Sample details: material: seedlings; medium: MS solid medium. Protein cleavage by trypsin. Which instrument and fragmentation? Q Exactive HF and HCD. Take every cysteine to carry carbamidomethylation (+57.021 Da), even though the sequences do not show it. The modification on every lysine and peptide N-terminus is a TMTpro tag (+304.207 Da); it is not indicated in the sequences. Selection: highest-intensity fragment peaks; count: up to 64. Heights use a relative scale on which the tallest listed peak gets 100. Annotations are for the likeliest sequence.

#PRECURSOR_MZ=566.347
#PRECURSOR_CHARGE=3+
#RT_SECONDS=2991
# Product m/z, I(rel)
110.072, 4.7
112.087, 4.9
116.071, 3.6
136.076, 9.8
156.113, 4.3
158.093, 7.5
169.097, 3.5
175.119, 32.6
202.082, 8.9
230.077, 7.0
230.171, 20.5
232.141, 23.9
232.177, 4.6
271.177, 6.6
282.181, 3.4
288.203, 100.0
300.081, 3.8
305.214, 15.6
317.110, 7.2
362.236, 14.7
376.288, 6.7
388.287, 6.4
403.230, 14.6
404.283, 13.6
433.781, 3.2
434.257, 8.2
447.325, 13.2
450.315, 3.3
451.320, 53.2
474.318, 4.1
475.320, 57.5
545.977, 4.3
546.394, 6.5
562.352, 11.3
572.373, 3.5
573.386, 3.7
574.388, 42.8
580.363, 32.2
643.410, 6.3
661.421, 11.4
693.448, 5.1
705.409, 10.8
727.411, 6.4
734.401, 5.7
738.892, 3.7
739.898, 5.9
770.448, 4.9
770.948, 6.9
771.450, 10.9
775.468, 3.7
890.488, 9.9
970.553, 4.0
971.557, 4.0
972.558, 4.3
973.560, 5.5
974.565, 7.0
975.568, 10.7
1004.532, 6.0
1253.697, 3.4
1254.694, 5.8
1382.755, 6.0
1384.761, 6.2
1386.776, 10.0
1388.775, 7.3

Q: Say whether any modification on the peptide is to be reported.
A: The answer is no.

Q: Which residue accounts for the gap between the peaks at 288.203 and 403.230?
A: Measured gap 115.027 versus residue mass 115.027: a match to aspartate (D).

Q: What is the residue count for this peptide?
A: Residues: 9.

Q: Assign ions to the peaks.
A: y2 = 288.203; y1 = 175.119; cleaved tag = 305.214; y3 = 403.230; b7++ = 705.409; b1 = 434.257; y1-NH3 = 158.093; y2-NH3 = 271.177; imm(R-NH3) = 112.087; b2++ = 433.781

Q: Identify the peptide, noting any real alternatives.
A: EKVTIDDLR
Probability: 90%
Likely co-fragmented peptide: GLVSNDNLEK/3 at m/z 566.33, with y1 = 451.320; b2 = 475.320; b3 = 574.388; y2 = 580.363; b4 = 661.421; y3 = 693.448; b5 = 775.468; b6 = 890.488; b7 = 1004.532